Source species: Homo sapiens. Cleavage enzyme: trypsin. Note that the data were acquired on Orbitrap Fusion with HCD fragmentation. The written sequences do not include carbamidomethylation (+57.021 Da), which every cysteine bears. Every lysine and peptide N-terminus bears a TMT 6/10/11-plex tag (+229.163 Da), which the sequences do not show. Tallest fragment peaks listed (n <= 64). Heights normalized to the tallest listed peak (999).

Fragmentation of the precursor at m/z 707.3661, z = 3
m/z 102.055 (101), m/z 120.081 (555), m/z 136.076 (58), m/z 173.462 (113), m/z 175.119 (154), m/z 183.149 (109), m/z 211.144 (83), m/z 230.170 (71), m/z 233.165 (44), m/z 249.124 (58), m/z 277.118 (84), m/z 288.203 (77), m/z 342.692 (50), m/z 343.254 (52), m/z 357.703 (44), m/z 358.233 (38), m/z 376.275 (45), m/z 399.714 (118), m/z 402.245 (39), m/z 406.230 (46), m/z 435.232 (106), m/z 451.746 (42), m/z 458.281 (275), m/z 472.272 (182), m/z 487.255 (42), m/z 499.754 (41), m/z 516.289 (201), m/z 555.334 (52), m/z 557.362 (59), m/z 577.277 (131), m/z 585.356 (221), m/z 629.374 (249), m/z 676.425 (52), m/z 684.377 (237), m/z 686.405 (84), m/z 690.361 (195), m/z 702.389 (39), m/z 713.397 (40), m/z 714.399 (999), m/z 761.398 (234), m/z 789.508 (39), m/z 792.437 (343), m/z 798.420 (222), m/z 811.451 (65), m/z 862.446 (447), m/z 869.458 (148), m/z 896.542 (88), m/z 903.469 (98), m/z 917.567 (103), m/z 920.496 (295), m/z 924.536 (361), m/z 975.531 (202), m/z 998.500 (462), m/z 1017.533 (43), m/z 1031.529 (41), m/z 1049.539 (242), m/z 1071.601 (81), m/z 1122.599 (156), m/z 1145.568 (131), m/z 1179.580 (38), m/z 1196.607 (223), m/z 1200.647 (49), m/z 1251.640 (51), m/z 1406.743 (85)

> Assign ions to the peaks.
mz,ion
102.055,Imm-E
120.081,Imm-F
175.119,y1
230.170,intact tag
249.124,int. EF-CO
277.118,int. EF
288.203,y2
343.254,b1
458.281,b2
555.334,b3
577.277,y4
684.377,b4
690.361,y5
761.398,y6
798.420,b5
862.446,y7
869.458,b6
975.531,y8
998.500,b7
1122.599,y9
1145.568,b8
1251.640,y10

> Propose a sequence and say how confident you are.
1) IDPENAEFLTALCELR, 0.99
Probable co-eluting peptide: QNLEPLFEQYINNLR (3+, m/z 707.38): y3 402.245, b2 472.272, y4 516.289, b3 585.356, y5 629.374, b4 714.399, y6 792.437, b5 811.451, y7 920.496, b6 924.536, y8 1049.539, b7 1071.601, y9 1196.607, b8 1200.647, y11 1406.743